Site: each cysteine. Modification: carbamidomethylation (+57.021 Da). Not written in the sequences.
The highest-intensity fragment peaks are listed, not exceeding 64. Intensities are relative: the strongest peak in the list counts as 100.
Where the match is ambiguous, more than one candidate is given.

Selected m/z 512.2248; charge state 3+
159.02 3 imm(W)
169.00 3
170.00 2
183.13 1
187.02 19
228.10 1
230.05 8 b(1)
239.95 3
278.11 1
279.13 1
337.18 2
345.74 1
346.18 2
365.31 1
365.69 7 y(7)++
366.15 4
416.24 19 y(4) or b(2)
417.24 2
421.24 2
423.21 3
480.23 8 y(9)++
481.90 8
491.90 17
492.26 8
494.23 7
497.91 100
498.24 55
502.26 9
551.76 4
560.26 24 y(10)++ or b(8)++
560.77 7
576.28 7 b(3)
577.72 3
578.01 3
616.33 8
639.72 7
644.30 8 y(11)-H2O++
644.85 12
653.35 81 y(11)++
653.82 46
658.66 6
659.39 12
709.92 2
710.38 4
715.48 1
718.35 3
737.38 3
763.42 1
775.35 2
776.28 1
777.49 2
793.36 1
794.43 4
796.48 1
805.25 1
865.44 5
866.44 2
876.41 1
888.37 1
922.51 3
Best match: (carb)-WWCNDGRTPGSR
Estimated confidence: probable
Chemical formula: C64H91N23O20S | Calculated mass: 1533.6531 Da | Cleavages seen: 3 of 11 | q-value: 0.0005 | Precursor neutral mass: 1533.653 Da

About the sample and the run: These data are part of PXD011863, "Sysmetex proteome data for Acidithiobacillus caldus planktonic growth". Sample origin: Acidithiobacillus caldus. Cells pelleted, proteins acetone-precipitated, urea/thiourea dissolved, reduced, alkylated, digested with LysC and trypsin, STAGE-tip cleanup; nanoUPLC HSS T3 C18, 180 min gradient, LTQ Orbitrap Elite positive mode, CID ion-trap MS/MS. The digest was prepared with trypsin. Instrument | LTQ Orbitrap Elite. Fragment masses are of low resolution, good to about 0.5 m/z.